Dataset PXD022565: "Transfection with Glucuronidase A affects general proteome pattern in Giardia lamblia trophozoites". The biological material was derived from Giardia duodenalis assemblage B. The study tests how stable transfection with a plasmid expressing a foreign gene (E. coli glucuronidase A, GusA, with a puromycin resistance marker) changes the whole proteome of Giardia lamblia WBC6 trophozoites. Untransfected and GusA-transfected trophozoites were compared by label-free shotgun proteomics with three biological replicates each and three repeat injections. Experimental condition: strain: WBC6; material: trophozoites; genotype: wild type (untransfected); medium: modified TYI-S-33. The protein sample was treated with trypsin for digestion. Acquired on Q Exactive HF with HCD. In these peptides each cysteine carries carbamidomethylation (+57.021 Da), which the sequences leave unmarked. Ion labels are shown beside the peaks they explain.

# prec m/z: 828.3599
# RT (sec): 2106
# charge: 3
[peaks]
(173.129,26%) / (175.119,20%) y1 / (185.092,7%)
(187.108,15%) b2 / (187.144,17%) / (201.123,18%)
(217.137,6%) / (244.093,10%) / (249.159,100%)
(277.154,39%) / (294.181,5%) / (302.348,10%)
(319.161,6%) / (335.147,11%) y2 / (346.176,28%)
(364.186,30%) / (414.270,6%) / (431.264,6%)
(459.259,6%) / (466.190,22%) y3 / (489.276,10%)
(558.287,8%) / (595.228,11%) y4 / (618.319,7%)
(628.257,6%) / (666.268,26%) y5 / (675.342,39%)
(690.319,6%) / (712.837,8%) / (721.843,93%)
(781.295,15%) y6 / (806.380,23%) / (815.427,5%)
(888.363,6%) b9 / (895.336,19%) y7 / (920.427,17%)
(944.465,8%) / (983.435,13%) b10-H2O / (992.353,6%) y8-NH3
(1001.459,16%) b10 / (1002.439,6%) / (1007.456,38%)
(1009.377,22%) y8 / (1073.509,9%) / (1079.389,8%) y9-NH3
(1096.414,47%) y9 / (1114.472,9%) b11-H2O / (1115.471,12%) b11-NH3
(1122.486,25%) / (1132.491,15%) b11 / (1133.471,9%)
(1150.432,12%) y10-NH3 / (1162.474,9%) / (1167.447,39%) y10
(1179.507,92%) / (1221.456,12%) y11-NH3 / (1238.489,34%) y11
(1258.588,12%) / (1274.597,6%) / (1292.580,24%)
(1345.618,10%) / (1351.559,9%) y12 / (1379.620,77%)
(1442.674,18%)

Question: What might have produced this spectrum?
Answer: SVDQEGNTGLMIAASNNDAEMCR
Confidence in the match: 99%
Alternative assignments: none found
Likely also present: TLPSGQEESGIYTFK [z=2] - y2 at 294.181; y4 at 558.287; y7 at 815.427; y8 at 944.465; y9 at 1073.509; y11 at 1258.588; y12 at 1345.618; y13 at 1442.674